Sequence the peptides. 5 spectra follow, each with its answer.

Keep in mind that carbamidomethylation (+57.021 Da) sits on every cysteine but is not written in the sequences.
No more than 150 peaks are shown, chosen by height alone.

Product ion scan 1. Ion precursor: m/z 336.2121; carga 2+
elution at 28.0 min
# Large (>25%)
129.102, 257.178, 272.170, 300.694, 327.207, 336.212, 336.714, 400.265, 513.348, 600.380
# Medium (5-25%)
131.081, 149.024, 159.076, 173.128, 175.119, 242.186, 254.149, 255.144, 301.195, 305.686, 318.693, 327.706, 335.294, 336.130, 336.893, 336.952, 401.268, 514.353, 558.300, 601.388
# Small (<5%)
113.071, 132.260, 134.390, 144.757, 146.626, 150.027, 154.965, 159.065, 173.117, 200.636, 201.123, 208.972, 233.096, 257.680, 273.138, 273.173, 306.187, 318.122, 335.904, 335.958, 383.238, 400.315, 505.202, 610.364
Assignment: ASLKPR
Confidence: 99%
Precursor neutral mass: 670.410 Da
Annotation:
y1: 175.119
y2: 272.170
y3: 400.265
y4: 513.348
y4^2: 257.178
y5: 600.380
y5^2: 300.694
b2: 159.076
y2-NH3: 255.144
y3-NH3: 383.238
b3-H2O: 254.149
a2: 131.081
parent-H2O^2: 327.207
parent^2: 336.212
internal-SL-CO: 173.128
internal-SL: 201.123
internal-LK: 242.186
y4^2 M+1: 257.680
y2 M+1: 273.173
y5^2 M+1: 301.195
parent-H2O^2 M+1: 327.706
parent^2 M+1: 336.714
y3 M+1: 401.268
y4 M+1: 514.353
y5 M+1: 601.388

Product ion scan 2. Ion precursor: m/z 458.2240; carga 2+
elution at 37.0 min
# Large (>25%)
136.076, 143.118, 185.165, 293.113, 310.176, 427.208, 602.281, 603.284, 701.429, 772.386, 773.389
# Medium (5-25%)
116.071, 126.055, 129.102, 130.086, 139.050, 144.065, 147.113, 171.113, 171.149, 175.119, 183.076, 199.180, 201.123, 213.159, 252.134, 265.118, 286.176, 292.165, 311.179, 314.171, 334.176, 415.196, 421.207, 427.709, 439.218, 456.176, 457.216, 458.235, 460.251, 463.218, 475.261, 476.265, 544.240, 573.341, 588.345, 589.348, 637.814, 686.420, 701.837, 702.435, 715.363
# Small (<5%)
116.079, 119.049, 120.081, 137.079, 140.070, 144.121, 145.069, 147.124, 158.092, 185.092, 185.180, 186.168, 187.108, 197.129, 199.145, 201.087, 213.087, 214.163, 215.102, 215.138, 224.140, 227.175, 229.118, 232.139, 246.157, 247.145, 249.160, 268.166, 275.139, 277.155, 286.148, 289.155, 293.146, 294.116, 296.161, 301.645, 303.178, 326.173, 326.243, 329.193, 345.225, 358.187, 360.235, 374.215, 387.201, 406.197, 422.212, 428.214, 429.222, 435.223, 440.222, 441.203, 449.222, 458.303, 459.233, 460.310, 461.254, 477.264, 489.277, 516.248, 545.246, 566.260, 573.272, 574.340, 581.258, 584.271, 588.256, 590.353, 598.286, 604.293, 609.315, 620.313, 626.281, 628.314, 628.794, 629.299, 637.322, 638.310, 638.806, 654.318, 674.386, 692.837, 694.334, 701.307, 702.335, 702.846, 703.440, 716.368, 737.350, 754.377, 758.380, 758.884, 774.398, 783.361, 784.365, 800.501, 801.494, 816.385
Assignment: [Acetyl]-TGLYEYK
Confidence: 90%
Precursor neutral mass: 914.433 Da
Annotation:
y1: 147.113
y2: 310.176
y3: 439.218
y4: 602.281
y4^2: 301.645
y5: 715.363
y5^2: 358.187
y6: 772.386
b1: 144.065
b2: 201.087
b3: 314.171
y1-H2O: 129.102
y1-NH3: 130.086
y2-H2O: 292.165
y2-NH3: 293.146
y3-H2O: 421.207
y4-H2O: 584.271
y6-H2O: 754.377
b2-H2O: 183.076
b3-H2O: 296.161
a1: 116.071
a3: 286.176
parent-H2O^2: 449.222
internal-GL-CO: 143.118
internal-GL: 171.113
internal-LY-CO: 249.160
internal-YE-CO: 265.118
internal-LY: 277.155
internal-YE: 293.113
internal-GLY: 334.176
internal-LYE: 406.197
internal-YEY: 456.176
internal-GLYE: 463.218
Imm-Y: 136.076
Imm-Y M+1: 137.079
internal-GL-CO M+1: 144.121
b1 M+1: 145.069
internal-YE M+1: 294.116
y2 M+1: 311.179
y3-H2O M+1: 422.212
y3 M+1: 440.222
y4 M+1: 603.284
y4 M+2: 604.293
y5 M+1: 716.368
y6 M+1: 773.389
y6 M+2: 774.398

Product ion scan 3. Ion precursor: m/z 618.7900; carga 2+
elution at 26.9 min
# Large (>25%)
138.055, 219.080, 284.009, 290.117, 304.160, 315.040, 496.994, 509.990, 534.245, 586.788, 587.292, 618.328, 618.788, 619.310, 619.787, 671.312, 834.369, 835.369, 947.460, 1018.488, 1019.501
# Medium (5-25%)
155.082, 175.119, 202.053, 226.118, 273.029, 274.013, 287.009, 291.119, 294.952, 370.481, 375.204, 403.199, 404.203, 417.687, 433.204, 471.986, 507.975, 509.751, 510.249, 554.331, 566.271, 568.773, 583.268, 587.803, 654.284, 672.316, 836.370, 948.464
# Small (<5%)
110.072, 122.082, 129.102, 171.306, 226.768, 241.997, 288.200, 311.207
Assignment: AM[Oxidation]ALYHTEER
Confidence: 99%
Precursor neutral mass: 1235.565 Da
Annotation:
y1: 175.119
y2: 304.160
y3: 433.204
y4: 534.245
y5: 671.312
y6: 834.369
y6^2: 417.687
y7: 947.460
y8: 1018.488
y8^2: 509.751
y9^2: 583.268
b2: 219.080
b3: 290.117
b4: 403.199
b5: 566.271
y5-NH3: 654.284
b2-CH4SO: 155.082
b3-CH4SO: 226.118
a4: 375.204
parent-CH4SO^2: 586.788
parent^2: 618.788
Imm-H: 110.072
b3 M+1: 291.119
y8^2 M+1: 510.249
parent-CH4SO^2 M+1: 587.292
y5 M+1: 672.316
y6 M+1: 835.369
y6 M+2: 836.370
y7 M+1: 948.464

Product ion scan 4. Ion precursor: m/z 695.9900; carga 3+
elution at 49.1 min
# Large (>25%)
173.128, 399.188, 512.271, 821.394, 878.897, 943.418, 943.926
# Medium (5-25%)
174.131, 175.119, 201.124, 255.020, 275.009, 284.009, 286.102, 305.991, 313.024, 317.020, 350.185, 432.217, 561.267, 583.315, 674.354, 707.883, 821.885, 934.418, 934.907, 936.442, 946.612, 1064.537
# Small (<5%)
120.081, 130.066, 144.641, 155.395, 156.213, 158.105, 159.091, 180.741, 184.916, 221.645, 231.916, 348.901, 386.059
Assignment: SIEDWNNYKDFLEQER
Confidence: 99%
Precursor neutral mass: 2084.948 Da
Annotation:
y1: 175.119
y3: 432.217
y4: 561.267
y5: 674.354
y7: 936.442
y8: 1064.537
y12^2: 821.394
y13^2: 878.897
y14^2: 943.418
b2: 201.124
y14-H2O^2: 934.418
y14-NH3^2: 934.907
a2: 173.128
Imm-F: 120.081
Imm-W: 159.091
a2 M+1: 174.131
y14^2 M+1: 943.926

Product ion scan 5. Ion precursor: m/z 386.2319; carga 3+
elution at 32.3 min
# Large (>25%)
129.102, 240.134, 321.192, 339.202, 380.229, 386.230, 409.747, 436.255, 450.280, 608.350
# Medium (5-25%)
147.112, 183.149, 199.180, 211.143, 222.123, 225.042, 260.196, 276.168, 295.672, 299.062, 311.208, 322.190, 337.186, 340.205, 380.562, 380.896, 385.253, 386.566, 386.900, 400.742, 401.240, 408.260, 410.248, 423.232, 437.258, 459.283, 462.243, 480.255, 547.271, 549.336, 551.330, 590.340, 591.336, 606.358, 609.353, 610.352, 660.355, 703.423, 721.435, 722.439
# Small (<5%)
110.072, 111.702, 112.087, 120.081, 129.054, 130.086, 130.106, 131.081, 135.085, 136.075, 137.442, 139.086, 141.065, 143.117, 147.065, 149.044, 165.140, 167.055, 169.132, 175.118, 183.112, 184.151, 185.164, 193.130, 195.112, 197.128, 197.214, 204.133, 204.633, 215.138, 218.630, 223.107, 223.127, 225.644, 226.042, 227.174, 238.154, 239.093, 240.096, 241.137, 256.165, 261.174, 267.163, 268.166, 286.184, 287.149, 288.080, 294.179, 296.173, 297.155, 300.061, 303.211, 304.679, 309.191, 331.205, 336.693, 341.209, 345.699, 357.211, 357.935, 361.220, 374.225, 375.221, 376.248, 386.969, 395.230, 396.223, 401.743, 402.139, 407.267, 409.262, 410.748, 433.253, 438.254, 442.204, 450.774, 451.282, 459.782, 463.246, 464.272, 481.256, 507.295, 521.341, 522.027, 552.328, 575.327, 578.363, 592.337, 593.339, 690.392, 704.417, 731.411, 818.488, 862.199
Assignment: [Gln->pyro-Glu]-QKVPLGTFRK
Confidence: 99%
Precursor neutral mass: 1155.674 Da
Annotation:
y1: 147.112
y2: 303.211
y3: 450.280
y3^2: 225.644
y4: 551.330
y4^2: 276.168
y5: 608.350
y5^2: 304.679
y6: 721.435
y6^2: 361.220
y7: 818.488
y7^2: 409.747
y8^2: 459.283
b2: 240.134
b3: 339.202
b4: 436.255
b4^2: 218.630
b5: 549.336
b6: 606.358
y1-H2O: 129.102
y1-NH3: 130.086
y2-NH3: 286.184
y3-NH3: 433.253
y4-H2O^2: 267.163
y5-H2O: 590.340
y5-H2O^2: 295.672
y6-H2O: 703.423
y7-H2O^2: 400.742
b2-H2O: 222.123
b2-NH3: 223.107
b3-H2O: 321.192
a3: 311.208
a4: 408.260
a5: 521.341
a6: 578.363
parent-H2O^3: 380.229
parent^3: 386.230
internal-VP-CO: 169.132
internal-PL-CO: 183.149
internal-VP: 197.128
internal-PL: 211.143
internal-PLG: 268.166
internal-GTFR: 462.243
Imm-R-NH3: 112.087
Imm-F: 120.081
y1-H2O M+1: 130.106
internal-PL-CO M+1: 184.151
b2-H2O M+1: 223.127
b2 M+1: 241.137
y5-H2O^2 M+1: 296.173
b3 M+1: 340.205
b3 M+2: 341.209
parent-H2O^3 M+1: 380.562
parent-H2O^3 M+2: 380.896
parent^3 M+1: 386.566
parent^3 M+2: 386.900
y7-H2O^2 M+1: 401.240
y7-H2O^2 M+2: 401.743
a4 M+1: 409.262
y7^2 M+1: 410.248
y7^2 M+2: 410.748
b4 M+1: 437.258
y3 M+1: 451.282
y8^2 M+1: 459.782
internal-GTFR M+1: 463.246
y4 M+1: 552.328
y5 M+1: 609.353
y5 M+2: 610.352
y6 M+1: 722.439

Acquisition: The origin of the sample is Homo sapiens. Cleaved with trypsin. Fragmentation was done with HCD.